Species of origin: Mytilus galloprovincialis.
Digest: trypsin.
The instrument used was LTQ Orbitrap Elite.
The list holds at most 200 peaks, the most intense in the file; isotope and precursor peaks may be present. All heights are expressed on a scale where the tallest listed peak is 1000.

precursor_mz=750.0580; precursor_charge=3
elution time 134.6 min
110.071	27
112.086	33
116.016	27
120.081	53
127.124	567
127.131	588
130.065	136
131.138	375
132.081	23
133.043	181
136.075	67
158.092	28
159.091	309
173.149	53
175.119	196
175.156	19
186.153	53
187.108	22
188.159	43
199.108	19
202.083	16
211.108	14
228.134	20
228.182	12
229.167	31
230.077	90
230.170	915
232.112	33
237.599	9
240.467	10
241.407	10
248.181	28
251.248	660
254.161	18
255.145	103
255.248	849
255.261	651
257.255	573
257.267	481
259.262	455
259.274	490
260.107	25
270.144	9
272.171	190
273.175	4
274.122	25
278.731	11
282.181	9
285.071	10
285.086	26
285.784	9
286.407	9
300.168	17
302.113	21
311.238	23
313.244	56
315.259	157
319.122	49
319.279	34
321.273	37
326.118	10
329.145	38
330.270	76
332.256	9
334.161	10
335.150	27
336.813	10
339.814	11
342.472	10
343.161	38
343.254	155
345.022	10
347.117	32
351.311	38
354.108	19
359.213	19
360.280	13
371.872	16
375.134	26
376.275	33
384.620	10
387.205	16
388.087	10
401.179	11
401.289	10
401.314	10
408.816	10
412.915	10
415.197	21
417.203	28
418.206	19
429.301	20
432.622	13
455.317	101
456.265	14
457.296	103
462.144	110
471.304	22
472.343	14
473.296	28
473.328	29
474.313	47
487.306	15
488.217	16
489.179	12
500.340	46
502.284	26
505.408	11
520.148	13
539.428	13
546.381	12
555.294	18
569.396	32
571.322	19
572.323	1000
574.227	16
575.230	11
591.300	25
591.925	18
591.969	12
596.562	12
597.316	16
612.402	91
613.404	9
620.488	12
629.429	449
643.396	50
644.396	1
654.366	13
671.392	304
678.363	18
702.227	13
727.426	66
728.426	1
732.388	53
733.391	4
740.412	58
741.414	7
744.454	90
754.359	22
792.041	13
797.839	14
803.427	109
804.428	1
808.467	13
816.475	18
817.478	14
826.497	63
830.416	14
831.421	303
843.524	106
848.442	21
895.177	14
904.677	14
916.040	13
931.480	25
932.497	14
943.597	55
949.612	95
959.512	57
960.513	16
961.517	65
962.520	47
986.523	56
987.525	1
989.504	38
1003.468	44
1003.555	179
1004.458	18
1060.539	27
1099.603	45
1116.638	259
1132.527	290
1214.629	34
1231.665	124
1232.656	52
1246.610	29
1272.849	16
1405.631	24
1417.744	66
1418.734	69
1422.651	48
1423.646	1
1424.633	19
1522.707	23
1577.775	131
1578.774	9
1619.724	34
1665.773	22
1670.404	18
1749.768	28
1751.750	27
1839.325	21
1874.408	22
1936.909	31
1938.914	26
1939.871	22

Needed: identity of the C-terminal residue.
Arginine, written R.

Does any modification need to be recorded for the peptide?
Yes. To report: a TMT 6/10/11-plex tag on the N-terminus, carbamidomethylation on C5, carbamidomethylation on C9 and a TMT 6/10/11-plex tag on K12.

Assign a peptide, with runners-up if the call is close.
[+229.1629]-LNDVC[+57.0215]WDLC[+57.0215]VDK[+229.1629]PR
How sure: 0.99

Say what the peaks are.
- 175.119: y1
- 272.171: y2
- 629.429: y3
- 744.454: y4
- 843.524: y5
- 1003.555: y6
- 502.284: y6++
- 1116.638: y7
- 1231.665: y8
- 1417.744: y9
- 1577.775: y10
- 343.254: b1
- 457.296: b2
- 572.323: b3
- 671.392: b4
- 831.421: b5
- 1132.527: b7
- 1405.631: b9
- 1619.724: b11
- 158.092: y1-NH3
- 254.161: y2-H2O
- 255.145: y2-NH3
- 612.402: y3-NH3
- 727.426: y4-NH3
- 826.497: y5-NH3
- 986.523: y6-NH3
- 1099.603: y7-NH3
- 1214.629: y8-NH3
- 830.416: y11-NH3++
- 555.294: b3-NH3
- 654.366: b4-NH3
- 315.259: a1
- 429.301: a2
- 643.396: a4
- 803.427: a5
- 329.145: int. NDV
- 375.134: int. DVC[+57.0215]
- 415.197: int. WDL
- 462.144: int. C[+57.0215]WD
- 488.217: int. DLC[+57.0215]V
- 489.179: int. NDVC[+57.0215]
- 575.230: int. C[+57.0215]WDL
- 732.388: int. C[+57.0215]VDK[+229.1629]
- 112.086: immonium R-NH3
- 133.043: immonium C(cam)
- 159.091: immonium W
- 230.170: intact tag
- 127.124: tag reporter
- 127.131: tag reporter
- 131.138: tag reporter
- 273.175: y2 isotope
- 613.404: y3-NH3 isotope
- 644.396: a4 isotope
- 728.426: y4-NH3 isotope
- 733.391: int. C[+57.0215]VDK[+229.1629] isotope
- 804.428: a5 isotope
- 987.525: y6-NH3 isotope
- 1578.774: y10 isotope

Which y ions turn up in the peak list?
y1, y2, y3, y4, y5, y6, y7, y8, y9 and y10.

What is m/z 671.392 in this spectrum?
The peak at m/z 671.392 is assigned to b4, which represents the first 4 residues (LNDV), charge 1+.

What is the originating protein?
Mitochondrial import inner membrane translocase subunit (MGAL_10B077171, A0A8B6G0I9), residues 55 to 68.